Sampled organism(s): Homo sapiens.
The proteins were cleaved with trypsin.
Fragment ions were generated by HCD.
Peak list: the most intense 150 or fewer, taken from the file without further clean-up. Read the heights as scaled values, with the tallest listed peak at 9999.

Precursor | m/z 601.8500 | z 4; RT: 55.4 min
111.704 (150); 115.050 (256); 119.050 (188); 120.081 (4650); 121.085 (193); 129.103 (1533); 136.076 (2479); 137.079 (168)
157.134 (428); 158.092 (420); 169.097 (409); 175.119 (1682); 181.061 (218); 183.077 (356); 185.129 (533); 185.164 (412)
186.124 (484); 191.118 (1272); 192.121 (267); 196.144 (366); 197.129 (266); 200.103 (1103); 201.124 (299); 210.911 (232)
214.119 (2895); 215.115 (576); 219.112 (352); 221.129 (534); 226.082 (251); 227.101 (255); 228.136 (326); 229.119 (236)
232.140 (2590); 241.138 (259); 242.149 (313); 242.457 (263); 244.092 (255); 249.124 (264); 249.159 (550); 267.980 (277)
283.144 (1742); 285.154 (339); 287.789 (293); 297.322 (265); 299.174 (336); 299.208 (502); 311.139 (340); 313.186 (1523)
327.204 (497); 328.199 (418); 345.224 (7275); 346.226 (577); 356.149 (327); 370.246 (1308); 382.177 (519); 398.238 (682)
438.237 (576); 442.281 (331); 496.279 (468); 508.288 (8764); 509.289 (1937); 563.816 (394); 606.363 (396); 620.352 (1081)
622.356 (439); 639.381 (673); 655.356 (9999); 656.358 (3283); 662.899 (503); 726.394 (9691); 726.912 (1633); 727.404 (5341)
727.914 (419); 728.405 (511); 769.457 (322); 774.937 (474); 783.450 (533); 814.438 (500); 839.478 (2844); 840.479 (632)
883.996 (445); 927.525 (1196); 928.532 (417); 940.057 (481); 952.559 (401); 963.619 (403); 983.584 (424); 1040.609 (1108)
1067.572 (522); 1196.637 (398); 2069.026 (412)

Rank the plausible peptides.
GGVLAQIKSQKVQDILAFYLGR (confidence 0.99)

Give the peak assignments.
mz,ion
115.05,b_2
120.08,immonium F
121.09,immonium F iso1
136.08,immonium Y
137.08,immonium Y iso1
157.13,int LA-CO
158.09,y_1-NH3
175.12,y_1
185.13,int LA
186.12,a_3
191.12,int AF-CO
192.12,int AF-CO iso1
200.10,int AQ
201.12,int DI-CO
214.12,b_3
215.12,y_2-NH3
219.11,int AF
228.14,int VQ
229.12,int DI
232.14,y_2
242.15,int QI
244.09,int QD
283.14,int FY-CO
299.21,a_4
311.14,int FY
313.19,int LAQ
327.20,b_4
328.20,y_3-NH3
345.22,y_3
346.23,y_3 iso1
370.25,a_5
382.18,int AFY
398.24,b_5
508.29,y_4
509.29,y_4 iso1
622.36,b_7-NH3
639.38,b_7
655.36,y_5
656.36,y_5 iso1
726.39,y_6
726.91,b_14²⁺
774.94,b_15-NH3²⁺
783.45,b_15²⁺
839.48,y_7
840.48,y_7 iso1
952.56,y_8

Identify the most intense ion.
m/z 655.356 is due to y_5, that is, the last 5 residues (FYLGR), charge 1+.

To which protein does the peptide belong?
C-type lectin domain family 18 member A (CLEC18A, A5D8T8), residues 331 to 352 (not unique: other genes encoding it, 2).

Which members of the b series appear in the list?
b2, b3, b4, b5, b7, b14 and b15.